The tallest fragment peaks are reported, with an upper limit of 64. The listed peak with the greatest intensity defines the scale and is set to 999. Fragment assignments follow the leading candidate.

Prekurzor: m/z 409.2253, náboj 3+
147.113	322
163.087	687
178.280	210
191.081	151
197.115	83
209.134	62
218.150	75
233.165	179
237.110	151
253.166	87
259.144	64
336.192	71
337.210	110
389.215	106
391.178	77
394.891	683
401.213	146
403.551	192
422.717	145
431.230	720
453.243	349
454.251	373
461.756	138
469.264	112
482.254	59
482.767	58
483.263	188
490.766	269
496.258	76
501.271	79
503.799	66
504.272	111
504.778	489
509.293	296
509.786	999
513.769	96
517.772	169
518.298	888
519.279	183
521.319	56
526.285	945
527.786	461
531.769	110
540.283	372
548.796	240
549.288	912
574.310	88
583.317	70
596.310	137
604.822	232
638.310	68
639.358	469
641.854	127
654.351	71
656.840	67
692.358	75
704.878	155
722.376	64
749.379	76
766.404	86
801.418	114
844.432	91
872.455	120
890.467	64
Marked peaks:
147.113,y1
218.150,y2
521.319,y4
766.404,y6
461.756,y7^2
518.298,y8^2
191.081,b1
574.310,b4
431.230,b6^2
540.283,b8^2
749.379,y6-17
453.243,y7-17^2
509.786,y8-17^2
844.432,b6-17
422.717,b6-17^2
531.769,b8-17^2
163.087,a1
403.551,prec-17^3
Match: (+43.01)-FLRNMRFAK (85%)
Chemical formula: C55H88N18O12S | Theoretical neutral mass: 1224.6550 Da | Intensity explained: 38% | Bond coverage: 8 of 8 | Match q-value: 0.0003 | Neutral mass: 1224.654 Da | Order not fixed by the main ion series: none

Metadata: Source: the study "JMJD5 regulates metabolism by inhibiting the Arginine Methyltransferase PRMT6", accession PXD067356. Species listed for the study: Homo sapiens and Mus musculus. The sample: genotype: JMJD5 catalytically dead mutant. Protease for the digest: trypsin. Peptides were fragmented with HCD and the spectra were recorded on Orbitrap Fusion Lumos.